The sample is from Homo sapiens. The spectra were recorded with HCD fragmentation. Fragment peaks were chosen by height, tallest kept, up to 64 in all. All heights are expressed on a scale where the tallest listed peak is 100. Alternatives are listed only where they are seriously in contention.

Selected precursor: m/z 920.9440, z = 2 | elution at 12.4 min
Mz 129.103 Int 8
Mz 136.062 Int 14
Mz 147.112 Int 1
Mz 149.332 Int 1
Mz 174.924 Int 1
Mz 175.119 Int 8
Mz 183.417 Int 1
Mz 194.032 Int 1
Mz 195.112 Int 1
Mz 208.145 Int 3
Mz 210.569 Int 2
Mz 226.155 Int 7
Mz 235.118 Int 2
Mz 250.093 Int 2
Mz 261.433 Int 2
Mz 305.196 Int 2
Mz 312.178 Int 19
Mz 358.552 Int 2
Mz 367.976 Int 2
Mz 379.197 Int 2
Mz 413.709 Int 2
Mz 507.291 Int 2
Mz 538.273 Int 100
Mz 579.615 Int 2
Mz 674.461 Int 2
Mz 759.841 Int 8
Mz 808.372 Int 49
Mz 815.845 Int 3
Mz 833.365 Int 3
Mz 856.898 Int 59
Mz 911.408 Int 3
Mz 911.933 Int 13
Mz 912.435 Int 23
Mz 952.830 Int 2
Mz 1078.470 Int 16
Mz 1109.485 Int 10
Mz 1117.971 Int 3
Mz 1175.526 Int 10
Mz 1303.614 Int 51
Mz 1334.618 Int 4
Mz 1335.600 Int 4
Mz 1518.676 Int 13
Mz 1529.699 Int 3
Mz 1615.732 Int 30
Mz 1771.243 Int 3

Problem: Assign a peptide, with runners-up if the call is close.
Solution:
1. KPPPSPQPTEEDPEHR - 0.99

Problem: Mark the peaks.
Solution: 175.119 -> y1, 312.178 -> y2, 538.273 -> y4, 1109.485 -> y9, 1518.676 -> y13, 759.841 -> y13(2+), 1615.732 -> y14, 808.372 -> y14(2+), 856.898 -> y15(2+), 226.155 -> b2, 507.291 -> b5, 1303.614 -> b12, 1529.699 -> b14, 208.145 -> b2-H2O, 305.196 -> b3-H2O, 911.933 -> precursor-H2O(2+), 912.435 -> precursor-NH3(2+), 195.112 -> internal PP, 379.197 -> internal PPPS

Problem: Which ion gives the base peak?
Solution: m/z 538.273 is identified as y4, representing the last 4 residues (PEHR), charge 1+.

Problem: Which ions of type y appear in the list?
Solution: y1, y2, y4, y9, y13, y14 and y15.

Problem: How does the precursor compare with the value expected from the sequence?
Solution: Since the calculated m/z is 920.9448, the error works out to -0.9 ppm.